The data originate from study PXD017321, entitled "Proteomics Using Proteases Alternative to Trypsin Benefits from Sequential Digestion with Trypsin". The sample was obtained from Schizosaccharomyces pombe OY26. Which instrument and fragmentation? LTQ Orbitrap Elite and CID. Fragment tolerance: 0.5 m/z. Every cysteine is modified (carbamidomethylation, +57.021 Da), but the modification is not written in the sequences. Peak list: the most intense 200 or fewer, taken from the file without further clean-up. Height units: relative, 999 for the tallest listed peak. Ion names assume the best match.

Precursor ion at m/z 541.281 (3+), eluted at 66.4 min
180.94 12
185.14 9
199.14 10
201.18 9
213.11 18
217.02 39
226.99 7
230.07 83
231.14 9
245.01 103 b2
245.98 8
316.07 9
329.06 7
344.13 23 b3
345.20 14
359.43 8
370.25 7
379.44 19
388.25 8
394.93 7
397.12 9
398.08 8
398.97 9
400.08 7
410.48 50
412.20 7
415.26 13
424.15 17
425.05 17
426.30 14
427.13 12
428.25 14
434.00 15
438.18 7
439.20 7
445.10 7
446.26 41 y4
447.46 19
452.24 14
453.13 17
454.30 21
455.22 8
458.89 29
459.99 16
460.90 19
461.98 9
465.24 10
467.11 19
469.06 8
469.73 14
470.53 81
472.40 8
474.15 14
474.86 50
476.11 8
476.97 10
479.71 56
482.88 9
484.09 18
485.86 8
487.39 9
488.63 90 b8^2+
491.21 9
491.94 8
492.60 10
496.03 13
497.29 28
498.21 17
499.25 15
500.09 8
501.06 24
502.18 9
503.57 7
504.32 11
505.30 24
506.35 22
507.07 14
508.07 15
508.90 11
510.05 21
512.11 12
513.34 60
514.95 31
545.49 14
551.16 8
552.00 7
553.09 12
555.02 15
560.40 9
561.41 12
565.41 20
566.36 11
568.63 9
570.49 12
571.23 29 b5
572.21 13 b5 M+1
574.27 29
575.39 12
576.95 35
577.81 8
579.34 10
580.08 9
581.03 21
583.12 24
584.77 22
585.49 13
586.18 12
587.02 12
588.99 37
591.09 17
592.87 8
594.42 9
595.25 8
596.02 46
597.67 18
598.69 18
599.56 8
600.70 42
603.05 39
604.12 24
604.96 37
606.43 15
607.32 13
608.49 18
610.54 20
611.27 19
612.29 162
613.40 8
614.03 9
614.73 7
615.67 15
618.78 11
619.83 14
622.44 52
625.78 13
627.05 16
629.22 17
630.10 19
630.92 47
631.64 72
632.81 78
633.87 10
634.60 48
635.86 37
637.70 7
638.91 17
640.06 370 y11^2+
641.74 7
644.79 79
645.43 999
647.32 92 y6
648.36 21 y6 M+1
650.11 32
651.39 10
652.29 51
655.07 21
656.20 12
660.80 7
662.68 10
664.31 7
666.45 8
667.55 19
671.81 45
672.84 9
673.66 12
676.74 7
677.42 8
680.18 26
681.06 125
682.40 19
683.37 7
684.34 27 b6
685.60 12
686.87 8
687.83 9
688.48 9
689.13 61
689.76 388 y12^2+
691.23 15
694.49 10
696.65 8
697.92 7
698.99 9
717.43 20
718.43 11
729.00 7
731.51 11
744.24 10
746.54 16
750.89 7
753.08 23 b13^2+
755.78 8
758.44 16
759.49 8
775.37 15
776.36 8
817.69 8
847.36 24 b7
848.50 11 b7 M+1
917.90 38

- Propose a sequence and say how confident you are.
  #1 DEVARLYQNSTRAV (confident)

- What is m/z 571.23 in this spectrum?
  Peak at m/z 571.23, assigned b5: the first 5 residues (DEVAR), charge 1+.

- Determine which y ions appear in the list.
  y4, y6, y11 and y12.

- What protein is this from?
  Transcription elongation factor spt6 (spt6, Q09915), residues 777 to 790.

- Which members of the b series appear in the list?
  b2, b3, b5, b6, b7, b8 and b13.